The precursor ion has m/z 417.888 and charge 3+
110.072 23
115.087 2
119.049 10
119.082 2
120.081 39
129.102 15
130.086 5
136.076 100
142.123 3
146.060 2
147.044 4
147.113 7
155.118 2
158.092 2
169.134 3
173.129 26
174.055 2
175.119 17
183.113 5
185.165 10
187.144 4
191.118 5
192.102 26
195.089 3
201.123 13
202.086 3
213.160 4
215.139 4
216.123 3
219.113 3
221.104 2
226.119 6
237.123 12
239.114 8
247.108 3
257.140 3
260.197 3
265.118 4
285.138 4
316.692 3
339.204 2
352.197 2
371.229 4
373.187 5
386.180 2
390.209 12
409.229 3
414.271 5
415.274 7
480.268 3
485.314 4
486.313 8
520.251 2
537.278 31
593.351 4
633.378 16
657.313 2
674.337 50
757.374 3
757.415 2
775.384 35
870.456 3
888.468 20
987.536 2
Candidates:
1. YTVLTHFSQR | very high, 99%
Modified residues: none | Elemental formula: C57H86N16O16 | Share of listed intensity explained: 71% | Bonds covered: 7 of 9 | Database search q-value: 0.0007
Peak annotations:
- 175.119: y1 +R
- 390.209: y3 +SQ
- 537.278: y4 +F
- 674.337: y5 +H
- 775.384: y6 +T
- 888.468: y7 +L
- 987.536: y8 +V
- 265.118: b2 +YT
- 158.092: y1-NH3
- 520.251: y4-NH3
- 657.313: y5-NH3
- 757.374: y6-H2O
- 870.456: y7-H2O
- 247.108: b2-H2O
- 237.123: a2
- 173.129: int TV-CO
- 183.113: int TV-H2O
- 185.165: int VL-CO
- 187.144: int LT-CO
- 201.123: int TV
- 213.160: int VL
- 215.139: int LT
- 221.104: int TH-H2O
- 239.114: int TH
- 352.197: int LTH
- 386.180: int THF
- 110.072: immonium H
- 120.081: immonium F
- 136.076: immonium Y

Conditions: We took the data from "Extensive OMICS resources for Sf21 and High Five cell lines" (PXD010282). Species in the dataset: Spodoptera frugiperda and Trichoplusia ni. Recorded for this sample: strain: Sf21; material: cells; extract: tryptic peptides, high pH reversed-phase prefractionated; method: MaxQuant Andromeda peak list, HCD FTMS. Cleavage enzyme: trypsin. Fragment m/z values are singly charged equivalents where a charge could be assigned, and as recorded otherwise.